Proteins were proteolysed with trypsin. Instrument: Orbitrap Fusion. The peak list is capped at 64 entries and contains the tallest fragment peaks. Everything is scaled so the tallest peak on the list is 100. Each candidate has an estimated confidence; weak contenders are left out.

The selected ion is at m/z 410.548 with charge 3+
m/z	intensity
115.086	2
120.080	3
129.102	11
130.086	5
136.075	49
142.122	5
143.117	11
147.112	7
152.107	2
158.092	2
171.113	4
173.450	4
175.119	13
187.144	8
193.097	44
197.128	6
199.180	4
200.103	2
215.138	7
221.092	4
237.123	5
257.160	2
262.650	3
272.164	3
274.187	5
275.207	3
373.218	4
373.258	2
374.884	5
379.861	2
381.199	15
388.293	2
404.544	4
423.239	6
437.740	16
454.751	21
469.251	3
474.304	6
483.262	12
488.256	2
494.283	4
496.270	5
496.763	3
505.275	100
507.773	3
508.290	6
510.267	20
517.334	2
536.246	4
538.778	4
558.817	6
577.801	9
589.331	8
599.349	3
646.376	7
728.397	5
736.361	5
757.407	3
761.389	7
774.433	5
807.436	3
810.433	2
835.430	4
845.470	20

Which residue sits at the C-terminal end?
Arginine, i.e. R.

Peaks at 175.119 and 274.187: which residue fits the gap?
With a residue mass of 99.068, valine (V) matches the gap of 99.068.

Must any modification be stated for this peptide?
No modification to report.

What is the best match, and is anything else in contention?
GYTYRDTVVR
Probability: 99%

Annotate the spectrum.
immonium Y (136.075), y1-NH3 (158.092), y1 (175.119), a2 (193.097), b2 (221.092), y2-NH3 (257.160), y2 (274.187), y6++ (373.218), y3 (373.258), prec-H2O+++ (404.544), y7++ (454.751), y4 (474.304), y8-H2O++ (496.270), y8-NH3++ (496.763), y8++ (505.275), int(TYRD) (536.246), y9-H2O++ (577.801), y5 (589.331)
Further peaks fit a co-eluting peptide: LTGIAQEEIKK [z=3] - y1 (147.112), b2 (215.138), y2 (275.207), y3 (388.293), y4 (517.334), y5 (646.376), y6 (774.433), y7 (845.470)